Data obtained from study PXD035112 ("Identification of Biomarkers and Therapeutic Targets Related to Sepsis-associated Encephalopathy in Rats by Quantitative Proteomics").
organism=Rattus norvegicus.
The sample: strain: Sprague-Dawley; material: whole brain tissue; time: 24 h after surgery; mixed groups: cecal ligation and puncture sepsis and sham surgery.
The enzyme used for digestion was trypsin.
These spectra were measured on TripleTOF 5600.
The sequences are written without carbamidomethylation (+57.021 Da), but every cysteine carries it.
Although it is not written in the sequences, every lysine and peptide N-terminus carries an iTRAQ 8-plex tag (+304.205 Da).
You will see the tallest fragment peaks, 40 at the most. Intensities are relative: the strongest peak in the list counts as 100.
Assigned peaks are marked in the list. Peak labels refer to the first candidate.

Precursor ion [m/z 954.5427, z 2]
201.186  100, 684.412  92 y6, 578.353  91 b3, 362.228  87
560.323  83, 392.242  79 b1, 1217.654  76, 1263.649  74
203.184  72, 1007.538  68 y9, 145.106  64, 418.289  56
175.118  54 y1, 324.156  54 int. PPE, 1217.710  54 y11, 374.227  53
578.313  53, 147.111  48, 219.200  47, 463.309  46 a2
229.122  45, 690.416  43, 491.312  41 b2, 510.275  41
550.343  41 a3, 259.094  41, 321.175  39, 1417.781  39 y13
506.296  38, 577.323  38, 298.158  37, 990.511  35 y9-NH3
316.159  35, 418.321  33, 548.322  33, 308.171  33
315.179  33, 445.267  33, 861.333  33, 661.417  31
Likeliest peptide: SVSIPIPPEPLALDR [near certain, 99%]
Formula: C80[13C]7H146N21[15N]O25 | Theoretical neutral mass: 1907.1035 Da | Explained intensity: 33% | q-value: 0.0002 | Source protein: Protein piccolo (Pclo, Q9JKS6) | Taxon: Rattus norvegicus | Measured neutral mass: 1907.071 Da